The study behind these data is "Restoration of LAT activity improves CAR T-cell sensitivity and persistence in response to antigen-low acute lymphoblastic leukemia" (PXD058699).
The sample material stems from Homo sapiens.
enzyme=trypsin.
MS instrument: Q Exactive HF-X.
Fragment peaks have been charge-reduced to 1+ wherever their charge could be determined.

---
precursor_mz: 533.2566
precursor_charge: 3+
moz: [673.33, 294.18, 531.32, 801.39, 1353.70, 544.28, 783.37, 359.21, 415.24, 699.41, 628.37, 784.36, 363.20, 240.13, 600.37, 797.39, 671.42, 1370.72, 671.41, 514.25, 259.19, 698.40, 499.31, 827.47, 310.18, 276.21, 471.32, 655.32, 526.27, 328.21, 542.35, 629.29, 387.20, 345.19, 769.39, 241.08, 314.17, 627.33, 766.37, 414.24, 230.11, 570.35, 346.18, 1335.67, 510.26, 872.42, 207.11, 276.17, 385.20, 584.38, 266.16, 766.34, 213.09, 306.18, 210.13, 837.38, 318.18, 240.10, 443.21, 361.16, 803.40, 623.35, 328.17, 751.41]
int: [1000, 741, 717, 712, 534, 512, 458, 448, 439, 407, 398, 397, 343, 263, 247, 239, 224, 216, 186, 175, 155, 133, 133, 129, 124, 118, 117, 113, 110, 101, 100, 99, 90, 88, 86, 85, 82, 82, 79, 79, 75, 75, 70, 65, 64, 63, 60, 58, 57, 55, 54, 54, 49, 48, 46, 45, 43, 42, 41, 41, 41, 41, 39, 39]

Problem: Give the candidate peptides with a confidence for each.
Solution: LR[Label:13C(6)]WS[Phospho]PAQEESFR[Label:13C(6)]
Probability: 0.99

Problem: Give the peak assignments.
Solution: 259.19 b2-NH3, 266.16 b4-H3PO4++, 276.21 b2, 328.17 y5-H2O++, 328.21 y2, 414.24 b7-H3PO4++, 415.24 y3, 526.27 y4-H2O, 531.32 b4-H3PO4, 544.28 y4, 628.37 b5-H3PO4, 629.29 b4, 655.32 y5-H2O, 673.33 y5, 699.41 b6-H3PO4, 769.39 a6, 783.37 y6-H2O, 784.36 y6-NH3, 797.39 b6, 801.39 y6, 827.47 b7-H3PO4, 872.42 y7

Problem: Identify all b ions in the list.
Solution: b2, b4 and b6.

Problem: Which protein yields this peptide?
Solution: Zinc finger protein 232 (ZNF232, Q9UNY5), residues 276 to 287.